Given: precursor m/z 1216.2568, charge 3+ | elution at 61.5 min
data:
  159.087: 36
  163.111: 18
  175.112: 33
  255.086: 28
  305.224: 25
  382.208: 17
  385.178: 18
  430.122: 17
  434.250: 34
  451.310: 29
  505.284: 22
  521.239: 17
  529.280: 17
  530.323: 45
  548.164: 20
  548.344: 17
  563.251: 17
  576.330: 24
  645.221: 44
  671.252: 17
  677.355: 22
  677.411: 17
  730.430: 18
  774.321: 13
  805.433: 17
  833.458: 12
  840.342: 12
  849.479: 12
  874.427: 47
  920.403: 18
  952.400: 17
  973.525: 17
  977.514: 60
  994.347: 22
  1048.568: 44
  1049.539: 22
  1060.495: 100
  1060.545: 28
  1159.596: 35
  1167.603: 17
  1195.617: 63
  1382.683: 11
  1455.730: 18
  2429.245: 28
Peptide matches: {"(itraq8)-EAATATAGAFPADMDDAYDWLVSVNDDILER": 0.90}
Formula: C152[13C]7H240N39[15N]O56S
Monoisotopic mass: 3645.7088 Da
Share of listed intensity explained: 40%
Organism: Arachis hypogaea
Precursor neutral mass: 3645.749 Da
Interpreted peaks: 530.32 y4, 874.43 y7, 1060.55 y9, 1159.60 y10, 434.25 b1, 505.28 b2, 576.33 b3, 977.51 b8, 1048.57 b9, 1195.62 b10, 548.34 a3, 645.22 internal PADMDD

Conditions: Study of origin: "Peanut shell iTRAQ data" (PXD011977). The sample was obtained from Arachis hypogaea. Digestion of the proteins employed trypsin. These spectra were measured on TripleTOF 5600.